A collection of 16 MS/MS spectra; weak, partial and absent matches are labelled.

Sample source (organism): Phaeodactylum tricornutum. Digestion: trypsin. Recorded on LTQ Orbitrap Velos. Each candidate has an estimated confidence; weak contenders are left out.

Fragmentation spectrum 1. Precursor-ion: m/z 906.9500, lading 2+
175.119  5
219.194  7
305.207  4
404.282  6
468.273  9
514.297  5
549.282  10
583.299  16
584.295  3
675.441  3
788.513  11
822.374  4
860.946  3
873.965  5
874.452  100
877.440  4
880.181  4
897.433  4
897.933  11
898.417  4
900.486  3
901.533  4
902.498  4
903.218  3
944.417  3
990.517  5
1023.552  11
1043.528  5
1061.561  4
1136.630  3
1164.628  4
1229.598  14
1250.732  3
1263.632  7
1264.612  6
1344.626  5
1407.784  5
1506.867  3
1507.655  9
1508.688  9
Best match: (+304.21)-YDFFLASDNM(+15.99)IR with an M+1 precursor - 99%
Marked peaks:
175.119  5 [y1]
219.194  7 [none]
305.207  4 [none]
404.282  6 [none]
468.273  9 [b1]
514.297  5 [none]
549.282  10 [y4]
583.299  16 [b2]
584.295  3 [none]
675.441  3 [none]
788.513  11 [none]
822.374  4 [y7]
860.946  3 [none]
873.965  5 [none]
874.452  100 [parent-64(2+)]
877.440  4 [b4]
880.181  4 [none]
897.433  4 [none]
897.933  11 [parent-17(2+)]
898.417  4 [none]
900.486  3 [none]
901.533  4 [none]
902.498  4 [none]
903.218  3 [none]
944.417  3 [none]
990.517  5 [b5]
1023.552  11 [none]
1043.528  5 [none]
1061.561  4 [b6]
1136.630  3 [none]
1164.628  4 [none]
1229.598  14 [y10]
1250.732  3 [none]
1263.632  7 [none]
1264.612  6 [none]
1344.626  5 [y11]
1407.784  5 [none]
1506.867  3 [none]
1507.655  9 [none]
1508.688  9 [none]

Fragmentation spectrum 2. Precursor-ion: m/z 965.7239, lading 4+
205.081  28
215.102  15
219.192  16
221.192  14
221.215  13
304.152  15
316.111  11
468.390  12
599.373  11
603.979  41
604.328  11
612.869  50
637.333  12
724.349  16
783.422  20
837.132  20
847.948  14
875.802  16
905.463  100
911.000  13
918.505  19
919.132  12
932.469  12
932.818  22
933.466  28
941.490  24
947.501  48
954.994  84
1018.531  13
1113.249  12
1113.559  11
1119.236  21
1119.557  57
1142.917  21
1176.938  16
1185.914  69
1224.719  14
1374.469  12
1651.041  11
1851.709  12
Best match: (+304.21)-RLIEHTGLPEDEDVPAK(+304.21)DESPDTSDAEVDA with an M+1 precursor - 90%
Marked peaks:
205.081  28 [y2]
215.102  15 [int. DV]
219.192  16 [none]
221.192  14 [none]
221.215  13 [none]
304.152  15 [y3]
316.111  11 [int. DAE]
468.390  12 [none]
599.373  11 [none]
603.979  41 [b13(3+)]
604.328  11 [none]
612.869  50 [b8(2+)]
637.333  12 [none]
724.349  16 [none]
783.422  20 [b11(2+)]
837.132  20 [b17(3+)]
847.948  14 [b12(2+)]
875.802  16 [none]
905.463  100 [b13(2+)]
911.000  13 [none]
918.505  19 [b19(3+)]
919.132  12 [none]
932.469  12 [none]
932.818  22 [none]
933.466  28 [none]
941.490  24 [none]
947.501  48 [b20(3+)]
954.994  84 [b14(2+)]
1018.531  13 [none]
1113.249  12 [none]
1113.559  11 [none]
1119.236  21 [b25(3+)]
1119.557  57 [none]
1142.917  21 [b26(3+)]
1176.938  16 [none]
1185.914  69 [b27(3+)]
1224.719  14 [b8]
1374.469  12 [none]
1651.041  11 [none]
1851.709  12 [none]

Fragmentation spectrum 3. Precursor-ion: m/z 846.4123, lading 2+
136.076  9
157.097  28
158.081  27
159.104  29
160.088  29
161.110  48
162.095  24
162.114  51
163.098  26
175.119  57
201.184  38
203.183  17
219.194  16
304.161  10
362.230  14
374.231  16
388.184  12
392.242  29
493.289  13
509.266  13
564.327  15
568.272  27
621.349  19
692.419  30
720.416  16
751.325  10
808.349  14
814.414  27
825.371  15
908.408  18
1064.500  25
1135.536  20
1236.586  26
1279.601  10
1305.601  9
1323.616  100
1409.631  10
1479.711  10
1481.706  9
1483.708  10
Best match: (+304.21)-STAGVM(+15.99)QEYTQ(+0.98)R - 99%
Marked peaks:
136.076  9 [imm Y]
157.097  28 [none]
158.081  27 [none]
159.104  29 [none]
160.088  29 [none]
161.110  48 [none]
162.095  24 [none]
162.114  51 [none]
163.098  26 [none]
175.119  57 [y1]
201.184  38 [none]
203.183  17 [none]
219.194  16 [none]
304.161  10 [y2]
362.230  14 [none]
374.231  16 [none]
388.184  12 [y3-17]
392.242  29 [b1]
493.289  13 [b2]
509.266  13 [none]
564.327  15 [b3]
568.272  27 [y4]
621.349  19 [b4]
692.419  30 [a5]
720.416  16 [b5]
751.325  10 [none]
808.349  14 [y6-17]
814.414  27 [parent-64(2+)]
825.371  15 [y6]
908.408  18 [y7-64]
1064.500  25 [y9-64]
1135.536  20 [y10-64]
1236.586  26 [y11-64]
1279.601  10 [none]
1305.601  9 [none]
1323.616  100 [none]
1409.631  10 [none]
1479.711  10 [none]
1481.706  9 [none]
1483.708  10 [none]

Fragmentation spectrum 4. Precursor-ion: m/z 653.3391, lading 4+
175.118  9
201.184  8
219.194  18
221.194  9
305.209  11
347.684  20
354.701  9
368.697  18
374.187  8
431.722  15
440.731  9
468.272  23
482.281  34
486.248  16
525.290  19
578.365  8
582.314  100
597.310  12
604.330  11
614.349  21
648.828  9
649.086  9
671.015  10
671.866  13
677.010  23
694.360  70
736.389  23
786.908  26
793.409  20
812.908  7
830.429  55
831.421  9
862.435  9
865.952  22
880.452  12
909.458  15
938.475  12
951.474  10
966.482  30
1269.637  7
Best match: (+304.21)-YGGPGGSASTEDK(+304.21)TPN(+0.98)GHLR - 99%
Marked peaks:
175.118  9 [y1]
201.184  8 [none]
219.194  18 [none]
221.194  9 [none]
305.209  11 [cleaved tag]
347.684  20 [y6(2+)]
354.701  9 [none]
368.697  18 [none]
374.187  8 [none]
431.722  15 [none]
440.731  9 [none]
468.272  23 [b1]
482.281  34 [y4]
486.248  16 [none]
525.290  19 [b2]
578.365  8 [none]
582.314  100 [b3]
597.310  12 [y5]
604.330  11 [none]
614.349  21 [y8(2+)]
648.828  9 [parent-18(4+)]
649.086  9 [parent-17(4+)]
671.015  10 [none]
671.866  13 [y9(2+)]
677.010  23 [y17(3+)]
694.360  70 [y6]
736.389  23 [b5]
786.908  26 [y11(2+)]
793.409  20 [b6]
812.908  7 [none]
830.429  55 [y12(2+)]
831.421  9 [none]
862.435  9 [b7-18]
865.952  22 [y13(2+)]
880.452  12 [b7]
909.458  15 [y14(2+)]
938.475  12 [none]
951.474  10 [b8]
966.482  30 [y16(2+)]
1269.637  7 [none]

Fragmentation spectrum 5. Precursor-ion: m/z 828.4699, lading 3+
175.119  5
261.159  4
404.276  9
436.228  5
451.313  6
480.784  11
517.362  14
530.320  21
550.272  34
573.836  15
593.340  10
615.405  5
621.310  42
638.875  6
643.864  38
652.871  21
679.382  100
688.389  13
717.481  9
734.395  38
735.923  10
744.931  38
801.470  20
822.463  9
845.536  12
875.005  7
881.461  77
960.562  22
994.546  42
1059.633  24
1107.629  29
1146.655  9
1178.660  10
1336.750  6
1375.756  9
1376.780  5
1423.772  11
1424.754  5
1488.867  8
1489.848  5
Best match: (+304.21)-VISIQDVSGTALIFLANNFR with an M+1 precursor - 99%
Marked peaks:
175.119  5 [y1]
261.159  4 [int. IF]
404.276  9 [b1]
436.228  5 [y3]
451.313  6 [none]
480.784  11 [none]
517.362  14 [b2]
530.320  21 [none]
550.272  34 [y4]
573.836  15 [none]
593.340  10 [none]
615.405  5 [none]
621.310  42 [y5]
638.875  6 [none]
643.864  38 [none]
652.871  21 [none]
679.382  100 [none]
688.389  13 [none]
717.481  9 [b4]
734.395  38 [y6]
735.923  10 [none]
744.931  38 [none]
801.470  20 [none]
822.463  9 [parent-17(3+)]
845.536  12 [b5]
875.005  7 [none]
881.461  77 [y7]
960.562  22 [b6]
994.546  42 [y8]
1059.633  24 [b7]
1107.629  29 [y9]
1146.655  9 [b8]
1178.660  10 [y10]
1336.750  6 [y12]
1375.756  9 [b11]
1376.780  5 [none]
1423.772  11 [y13]
1424.754  5 [none]
1488.867  8 [b12]
1489.848  5 [none]

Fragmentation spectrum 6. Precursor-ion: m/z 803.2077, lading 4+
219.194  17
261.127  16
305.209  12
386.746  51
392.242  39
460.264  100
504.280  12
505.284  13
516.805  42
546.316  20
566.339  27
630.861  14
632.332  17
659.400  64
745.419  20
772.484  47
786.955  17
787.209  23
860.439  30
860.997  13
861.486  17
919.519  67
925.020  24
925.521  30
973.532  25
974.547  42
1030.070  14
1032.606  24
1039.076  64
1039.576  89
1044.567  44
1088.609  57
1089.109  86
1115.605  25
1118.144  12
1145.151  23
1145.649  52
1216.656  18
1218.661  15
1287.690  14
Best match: (+304.21)-SPGILM(+15.99)IVEVEK(+304.21)ATAALDLQSLER with an M+2 precursor - 99%
Marked peaks:
219.194  17 [none]
261.127  16 [int. LM(+15.99)]
305.209  12 [none]
386.746  51 [none]
392.242  39 [b1]
460.264  100 [none]
504.280  12 [y4]
505.284  13 [y4 iso1]
516.805  42 [none]
546.316  20 [b3]
566.339  27 [none]
630.861  14 [none]
632.332  17 [y5]
659.400  64 [b4]
745.419  20 [y6]
772.484  47 [b5]
786.955  17 [none]
787.209  23 [none]
860.439  30 [y7]
860.997  13 [none]
861.486  17 [none]
919.519  67 [b6]
925.020  24 [y14(2+)]
925.521  30 [y14(2+) iso1]
973.532  25 [y8]
974.547  42 [y15(2+)]
1030.070  14 [y16-18(2+)]
1032.606  24 [b7]
1039.076  64 [y16(2+)]
1039.576  89 [y16(2+) iso1]
1044.567  44 [y9]
1088.609  57 [y17(2+)]
1089.109  86 [y17(2+) iso1]
1115.605  25 [y10]
1118.144  12 [b16(2+)]
1145.151  23 [y18(2+)]
1145.649  52 [y18(2+) iso1]
1216.656  18 [y11]
1218.661  15 [y19(2+)]
1287.690  14 [y12]

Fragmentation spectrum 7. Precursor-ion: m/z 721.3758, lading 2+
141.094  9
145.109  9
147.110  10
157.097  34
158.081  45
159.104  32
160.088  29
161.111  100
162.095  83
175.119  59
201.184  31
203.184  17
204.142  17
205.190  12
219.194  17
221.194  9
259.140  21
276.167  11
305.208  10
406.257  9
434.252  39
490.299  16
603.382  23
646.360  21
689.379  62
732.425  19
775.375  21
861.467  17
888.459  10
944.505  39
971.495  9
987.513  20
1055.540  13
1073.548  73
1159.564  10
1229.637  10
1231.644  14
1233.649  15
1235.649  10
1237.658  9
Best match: (+304.21)-EM(+15.99)EQ(+0.98)ITITR - 99%
Marked peaks:
141.094  9 [none]
145.109  9 [none]
147.110  10 [none]
157.097  34 [none]
158.081  45 [none]
159.104  32 [none]
160.088  29 [none]
161.111  100 [none]
162.095  83 [none]
175.119  59 [y1]
201.184  31 [none]
203.184  17 [none]
204.142  17 [none]
205.190  12 [none]
219.194  17 [none]
221.194  9 [none]
259.140  21 [y2-17]
276.167  11 [y2]
305.208  10 [none]
406.257  9 [a1]
434.252  39 [b1]
490.299  16 [y4]
603.382  23 [y5]
646.360  21 [none]
689.379  62 [parent-64(2+)]
732.425  19 [y6]
775.375  21 [b4-64]
861.467  17 [y7]
888.459  10 [b5-64]
944.505  39 [y8-64]
971.495  9 [none]
987.513  20 [none]
1055.540  13 [none]
1073.548  73 [none]
1159.564  10 [none]
1229.637  10 [none]
1231.644  14 [none]
1233.649  15 [none]
1235.649  10 [none]
1237.658  9 [none]

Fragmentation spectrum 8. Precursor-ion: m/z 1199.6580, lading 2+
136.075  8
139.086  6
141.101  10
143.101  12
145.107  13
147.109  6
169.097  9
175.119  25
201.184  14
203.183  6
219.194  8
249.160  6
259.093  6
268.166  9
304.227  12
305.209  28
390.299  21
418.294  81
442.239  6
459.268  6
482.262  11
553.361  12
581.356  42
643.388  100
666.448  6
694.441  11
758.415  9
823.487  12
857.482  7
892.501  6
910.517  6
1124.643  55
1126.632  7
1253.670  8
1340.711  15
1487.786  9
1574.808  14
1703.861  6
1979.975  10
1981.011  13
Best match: (+304.21)-IYLESFSEPAVVDAIQGVR with an M+1 precursor - 99%
Marked peaks:
136.075  8 [imm Y]
139.086  6 [none]
141.101  10 [int. PA-28]
143.101  12 [none]
145.107  13 [none]
147.109  6 [none]
169.097  9 [int. PA]
175.119  25 [y1]
201.184  14 [none]
203.183  6 [none]
219.194  8 [none]
249.160  6 [none]
259.093  6 [none]
268.166  9 [int. PAV]
304.227  12 [none]
305.209  28 [none]
390.299  21 [a1]
418.294  81 [b1]
442.239  6 [y4-17]
459.268  6 [y4]
482.262  11 [int. PAVVD]
553.361  12 [a2]
581.356  42 [b2]
643.388  100 [y6]
666.448  6 [a3]
694.441  11 [b3]
758.415  9 [y7]
823.487  12 [b4]
857.482  7 [y8]
892.501  6 [b5-18]
910.517  6 [b5]
1124.643  55 [y11]
1126.632  7 [none]
1253.670  8 [y12]
1340.711  15 [y13]
1487.786  9 [y14]
1574.808  14 [y15]
1703.861  6 [y16]
1979.975  10 [y18]
1981.011  13 [none]

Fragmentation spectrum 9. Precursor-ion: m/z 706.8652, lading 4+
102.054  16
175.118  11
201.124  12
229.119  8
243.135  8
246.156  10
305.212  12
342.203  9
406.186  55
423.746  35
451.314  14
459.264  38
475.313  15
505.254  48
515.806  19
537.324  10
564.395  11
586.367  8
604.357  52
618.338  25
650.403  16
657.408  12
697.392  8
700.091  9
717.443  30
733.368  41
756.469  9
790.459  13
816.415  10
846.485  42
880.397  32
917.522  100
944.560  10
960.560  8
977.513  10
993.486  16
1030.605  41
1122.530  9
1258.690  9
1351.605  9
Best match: (+304.21)-GIELEALLDLTNDELM(+15.99)DLVC(+57.02)AR with an M+1 precursor - 95%; (+304.21)-GIELEALLDLTN(+0.98)DELM(+15.99)DLVC(+57.02)AR - 5%
A deamidated peptide is hard to tell from a heavier isotope of the unmodified one.
Marked peaks (first sequence):
102.054  16 [imm E]
175.118  11 [y1]
201.124  12 [int. LD-28]
229.119  8 [int. LD]
243.135  8 [int. IE]
246.156  10 [y2]
305.212  12 [cleaved tag]
342.203  9 [int. LLD]
406.186  55 [y3]
423.746  35 [none]
451.314  14 [none]
459.264  38 [none]
475.313  15 [b2]
505.254  48 [y4]
515.806  19 [none]
537.324  10 [none]
564.395  11 [none]
586.367  8 [none]
604.357  52 [b3]
618.338  25 [y5]
650.403  16 [none]
657.408  12 [none]
697.392  8 [none]
700.091  9 [none]
717.443  30 [b4]
733.368  41 [y6]
756.469  9 [none]
790.459  13 [none]
816.415  10 [none]
846.485  42 [b5]
880.397  32 [y7]
917.522  100 [b6]
944.560  10 [none]
960.560  8 [none]
977.513  10 [none]
993.486  16 [y8]
1030.605  41 [b7]
1122.530  9 [y9]
1258.690  9 [none]
1351.605  9 [y11]

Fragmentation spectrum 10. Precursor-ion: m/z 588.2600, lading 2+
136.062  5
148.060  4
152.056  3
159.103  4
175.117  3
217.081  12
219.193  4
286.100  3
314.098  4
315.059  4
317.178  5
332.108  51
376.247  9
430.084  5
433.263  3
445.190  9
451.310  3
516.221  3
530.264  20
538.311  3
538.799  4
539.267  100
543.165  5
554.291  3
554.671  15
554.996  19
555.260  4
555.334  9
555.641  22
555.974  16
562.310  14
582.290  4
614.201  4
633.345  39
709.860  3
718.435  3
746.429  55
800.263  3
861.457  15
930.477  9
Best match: (+304.21)-AGEALDS(+79.97)E - 99%
Marked peaks:
136.062  5 [none]
148.060  4 [y1]
152.056  3 [none]
159.103  4 [none]
175.117  3 [none]
217.081  12 [y2-98]
219.193  4 [none]
286.100  3 [none]
314.098  4 [none]
315.059  4 [y2]
317.178  5 [none]
332.108  51 [y3-98]
376.247  9 [b1]
430.084  5 [y3]
433.263  3 [b2]
445.190  9 [y4-98]
451.310  3 [none]
516.221  3 [y5-98]
530.264  20 [none]
538.311  3 [none]
538.799  4 [none]
539.267  100 [parent-98(2+)]
543.165  5 [y4]
554.291  3 [none]
554.671  15 [none]
554.996  19 [none]
555.260  4 [none]
555.334  9 [none]
555.641  22 [none]
555.974  16 [none]
562.310  14 [b3]
582.290  4 [none]
614.201  4 [y5]
633.345  39 [b4]
709.860  3 [none]
718.435  3 [a5]
746.429  55 [b5]
800.263  3 [y7]
861.457  15 [b6]
930.477  9 [b7-98]

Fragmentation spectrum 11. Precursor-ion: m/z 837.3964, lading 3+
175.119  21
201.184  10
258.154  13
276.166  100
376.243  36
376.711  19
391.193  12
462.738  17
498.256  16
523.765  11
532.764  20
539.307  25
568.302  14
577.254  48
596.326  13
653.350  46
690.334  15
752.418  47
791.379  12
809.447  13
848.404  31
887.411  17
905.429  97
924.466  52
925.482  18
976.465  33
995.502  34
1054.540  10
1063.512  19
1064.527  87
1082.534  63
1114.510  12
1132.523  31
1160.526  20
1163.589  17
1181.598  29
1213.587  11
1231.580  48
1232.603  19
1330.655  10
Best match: (+304.21)-AYGGVGDASVVSSAGGT(+79.97)LGEN(+0.98)TR - 90%
Marked peaks:
175.119  21 [y1]
201.184  10 [none]
258.154  13 [y2-18]
276.166  100 [y2]
376.243  36 [b1]
376.711  19 [none]
391.193  12 [y3]
462.738  17 [none]
498.256  16 [none]
523.765  11 [none]
532.764  20 [none]
539.307  25 [b2]
568.302  14 [none]
577.254  48 [y5]
596.326  13 [b3]
653.350  46 [b4]
690.334  15 [y6]
752.418  47 [b5]
791.379  12 [none]
809.447  13 [b6]
848.404  31 [none]
887.411  17 [y9-98]
905.429  97 [none]
924.466  52 [b7]
925.482  18 [none]
976.465  33 [none]
995.502  34 [b8]
1054.540  10 [a9]
1063.512  19 [none]
1064.527  87 [b9-18]
1082.534  63 [b9]
1114.510  12 [none]
1132.523  31 [y12-98]
1160.526  20 [none]
1163.589  17 [b10-18]
1181.598  29 [b10]
1213.587  11 [none]
1231.580  48 [y13-98]
1232.603  19 [none]
1330.655  10 [y14-98]

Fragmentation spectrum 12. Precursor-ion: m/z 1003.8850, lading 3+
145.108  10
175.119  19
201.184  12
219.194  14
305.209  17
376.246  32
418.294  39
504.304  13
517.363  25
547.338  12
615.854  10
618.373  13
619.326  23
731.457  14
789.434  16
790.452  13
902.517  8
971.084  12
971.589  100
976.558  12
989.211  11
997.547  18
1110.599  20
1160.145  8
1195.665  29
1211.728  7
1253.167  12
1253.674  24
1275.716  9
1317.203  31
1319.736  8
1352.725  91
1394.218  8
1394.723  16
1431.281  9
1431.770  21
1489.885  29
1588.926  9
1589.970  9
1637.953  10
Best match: (+304.21)-AQDAVLATRPFSETLQSVFGGLIQR with an M+1 precursor - 90%
Marked peaks:
145.108  10 [none]
175.119  19 [y1]
201.184  12 [none]
219.194  14 [none]
305.209  17 [cleaved tag]
376.246  32 [b1]
418.294  39 [none]
504.304  13 [b2]
517.363  25 [none]
547.338  12 [none]
615.854  10 [b9(2+)]
618.373  13 [none]
619.326  23 [b3]
731.457  14 [none]
789.434  16 [b5]
790.452  13 [y7]
902.517  8 [b6]
971.084  12 [none]
971.589  100 [none]
976.558  12 [y9]
989.211  11 [none]
997.547  18 [parent-18(3+)]
1110.599  20 [y20(2+)]
1160.145  8 [y21(2+)]
1195.665  29 [y22(2+)]
1211.728  7 [none]
1253.167  12 [y23(2+)]
1253.674  24 [y23(2+) iso1]
1275.716  9 [none]
1317.203  31 [y24(2+)]
1319.736  8 [none]
1352.725  91 [none]
1394.218  8 [none]
1394.723  16 [none]
1431.281  9 [none]
1431.770  21 [none]
1489.885  29 [none]
1588.926  9 [none]
1589.970  9 [none]
1637.953  10 [none]

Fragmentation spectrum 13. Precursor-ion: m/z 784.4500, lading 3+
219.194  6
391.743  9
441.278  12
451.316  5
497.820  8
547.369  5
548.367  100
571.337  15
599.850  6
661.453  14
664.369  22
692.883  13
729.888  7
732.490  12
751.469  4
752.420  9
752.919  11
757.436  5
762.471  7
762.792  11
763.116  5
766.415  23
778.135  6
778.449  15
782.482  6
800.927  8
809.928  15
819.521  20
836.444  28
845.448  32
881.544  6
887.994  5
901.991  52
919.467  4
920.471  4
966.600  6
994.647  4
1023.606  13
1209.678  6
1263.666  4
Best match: (+304.21)-GAVHIVIM(+15.99)GEGFSAIPK(+304.21) with an M+1 precursor - 99%
Marked peaks:
219.194  6 [none]
391.743  9 [b5(2+)]
441.278  12 [b6(2+)]
451.316  5 [y1]
497.820  8 [b7(2+)]
547.369  5 [none]
548.367  100 [y2]
571.337  15 [b8(2+)]
599.850  6 [b9(2+)]
661.453  14 [y3]
664.369  22 [b10(2+)]
692.883  13 [b11(2+)]
729.888  7 [none]
732.490  12 [y4]
751.469  4 [none]
752.420  9 [none]
752.919  11 [none]
757.436  5 [none]
762.471  7 [none]
762.792  11 [none]
763.116  5 [none]
766.415  23 [b12(2+)]
778.135  6 [none]
778.449  15 [parent-17(3+)]
782.482  6 [b5]
800.927  8 [b13-18(2+)]
809.928  15 [b13(2+)]
819.521  20 [y5]
836.444  28 [b14-18(2+)]
845.448  32 [b14(2+)]
881.544  6 [b6]
887.994  5 [none]
901.991  52 [b15(2+)]
919.467  4 [none]
920.471  4 [none]
966.600  6 [y6]
994.647  4 [none]
1023.606  13 [y7]
1209.678  6 [y9]
1263.666  4 [none]

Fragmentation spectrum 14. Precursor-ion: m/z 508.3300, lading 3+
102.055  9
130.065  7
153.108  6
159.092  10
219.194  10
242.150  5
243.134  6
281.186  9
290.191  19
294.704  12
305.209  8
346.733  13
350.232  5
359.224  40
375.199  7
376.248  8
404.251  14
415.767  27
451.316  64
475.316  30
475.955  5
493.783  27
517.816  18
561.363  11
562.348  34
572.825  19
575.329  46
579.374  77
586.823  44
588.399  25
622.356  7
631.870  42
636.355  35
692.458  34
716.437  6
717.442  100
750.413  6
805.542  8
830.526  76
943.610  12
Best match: (+304.21)-AVIELLQK(+304.21) with an M+1 precursor - 90%
Marked peaks:
102.055  9 [imm E]
130.065  7 [none]
153.108  6 [none]
159.092  10 [none]
219.194  10 [none]
242.150  5 [int. LQ]
243.134  6 [int. IE]
281.186  9 [none]
290.191  19 [y2(2+)]
294.704  12 [none]
305.209  8 [cleaved tag]
346.733  13 [y3(2+)]
350.232  5 [none]
359.224  40 [none]
375.199  7 [none]
376.248  8 [b1]
404.251  14 [none]
415.767  27 [none]
451.316  64 [y1]
475.316  30 [b2]
475.955  5 [none]
493.783  27 [none]
517.816  18 [none]
561.363  11 [y2-18]
562.348  34 [y2-17]
572.825  19 [none]
575.329  46 [none]
579.374  77 [y2]
586.823  44 [none]
588.399  25 [b3]
622.356  7 [none]
631.870  42 [none]
636.355  35 [none]
692.458  34 [y3]
716.437  6 [none]
717.442  100 [b4]
750.413  6 [none]
805.542  8 [y4]
830.526  76 [b5]
943.610  12 [b6]

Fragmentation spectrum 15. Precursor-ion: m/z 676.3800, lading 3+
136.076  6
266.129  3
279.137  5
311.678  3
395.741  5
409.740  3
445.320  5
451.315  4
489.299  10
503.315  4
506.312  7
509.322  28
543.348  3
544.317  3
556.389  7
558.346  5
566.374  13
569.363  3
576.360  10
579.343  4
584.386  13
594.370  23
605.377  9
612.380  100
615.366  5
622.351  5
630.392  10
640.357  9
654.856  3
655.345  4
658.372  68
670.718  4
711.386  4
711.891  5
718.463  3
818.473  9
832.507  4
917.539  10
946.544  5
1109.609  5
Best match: (+304.21)-M(+15.99)IGPVVYNNLVAFLR with an M+1 precursor - 99%
Marked peaks:
136.076  6 [imm Y]
266.129  3 [none]
279.137  5 [none]
311.678  3 [none]
395.741  5 [none]
409.740  3 [none]
445.320  5 [none]
451.315  4 [none]
489.299  10 [none]
503.315  4 [none]
506.312  7 [y4]
509.322  28 [none]
543.348  3 [none]
544.317  3 [none]
556.389  7 [none]
558.346  5 [none]
566.374  13 [none]
569.363  3 [none]
576.360  10 [none]
579.343  4 [none]
584.386  13 [none]
594.370  23 [a3]
605.377  9 [y5]
612.380  100 [none]
615.366  5 [none]
622.351  5 [b3]
630.392  10 [none]
640.357  9 [none]
654.856  3 [none]
655.345  4 [none]
658.372  68 [none]
670.718  4 [none]
711.386  4 [none]
711.891  5 [none]
718.463  3 [y6]
818.473  9 [b5]
832.507  4 [y7]
917.539  10 [b6]
946.544  5 [y8]
1109.609  5 [y9]

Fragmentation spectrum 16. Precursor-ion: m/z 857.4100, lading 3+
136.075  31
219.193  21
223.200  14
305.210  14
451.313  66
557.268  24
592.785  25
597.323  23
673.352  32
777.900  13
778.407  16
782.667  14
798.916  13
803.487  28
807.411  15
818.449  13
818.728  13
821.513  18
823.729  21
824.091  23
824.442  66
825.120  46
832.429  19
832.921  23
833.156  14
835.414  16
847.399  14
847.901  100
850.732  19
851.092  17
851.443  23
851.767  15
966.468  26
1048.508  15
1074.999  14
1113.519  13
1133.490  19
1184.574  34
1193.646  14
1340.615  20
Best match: (+304.21)-SAESATDFASSYESS(+79.97)TLK(+304.21) with an M+1 precursor - 45%; (+304.21)-SAESATDFASSYES(+79.97)STLK(+304.21) with an M+1 precursor - 25%; (+304.21)-SAESATDFASSYESST(+79.97)LK(+304.21) with an M+1 precursor - 15%
The fragments leave the site open.
Marked peaks (first sequence):
136.075  31 [imm Y]
219.193  21 [none]
223.200  14 [none]
305.210  14 [cleaved tag]
451.313  66 [y1]
557.268  24 [none]
592.785  25 [none]
597.323  23 [none]
673.352  32 [none]
777.900  13 [none]
778.407  16 [none]
782.667  14 [none]
798.916  13 [none]
803.487  28 [none]
807.411  15 [none]
818.449  13 [none]
818.728  13 [none]
821.513  18 [y5-98]
823.729  21 [none]
824.091  23 [none]
824.442  66 [none]
825.120  46 [none]
832.429  19 [y4]
832.921  23 [none]
833.156  14 [none]
835.414  16 [none]
847.399  14 [none]
847.901  100 [none]
850.732  19 [none]
851.092  17 [none]
851.443  23 [b6]
851.767  15 [none]
966.468  26 [b7]
1048.508  15 [y6]
1074.999  14 [none]
1113.519  13 [b8]
1133.490  19 [none]
1184.574  34 [b9]
1193.646  14 [none]
1340.615  20 [b11-18]